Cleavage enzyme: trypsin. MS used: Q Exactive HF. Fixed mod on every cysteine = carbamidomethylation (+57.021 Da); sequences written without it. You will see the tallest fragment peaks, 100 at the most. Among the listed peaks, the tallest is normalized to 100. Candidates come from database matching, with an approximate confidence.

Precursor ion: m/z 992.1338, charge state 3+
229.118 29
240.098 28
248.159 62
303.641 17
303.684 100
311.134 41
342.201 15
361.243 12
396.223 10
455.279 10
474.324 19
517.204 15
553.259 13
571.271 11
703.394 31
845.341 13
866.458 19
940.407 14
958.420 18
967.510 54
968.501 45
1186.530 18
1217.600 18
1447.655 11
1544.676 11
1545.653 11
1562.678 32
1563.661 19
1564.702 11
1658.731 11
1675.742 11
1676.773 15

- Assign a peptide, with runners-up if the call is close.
  EQALECNILDILDDDSYTYNDLITK (0.99)

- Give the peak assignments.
  248.159 y2, 967.510 y8, 311.134 b3-H2O, 1562.678 y13, 703.394 y6, 229.118 int(LD), 240.098 b2-H2O, 866.458 y7, 474.324 y4, 958.420 b8, 1186.530 b10, 1217.600 y10, 342.201 int(ILD), 517.204 int(LECN), 940.407 b8-H2O, 845.341 b7, 553.259 b5-H2O, 361.243 y3, 571.271 b5, 1658.731 y14-NH3, 1675.742 y14, 1447.655 y12, 1544.676 y13-H2O, 1545.653 y13-NH3

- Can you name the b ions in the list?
  b5, b7, b8 and b10.

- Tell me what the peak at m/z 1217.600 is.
  The ion observed at m/z 1217.600 is y10. It represents the last 10 residues (SYTYNDLITK), charge 1+.

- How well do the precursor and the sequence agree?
  The error is -0.2 ppm, given a calculated m/z of 992.1340.

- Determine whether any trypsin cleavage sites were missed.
  Zero.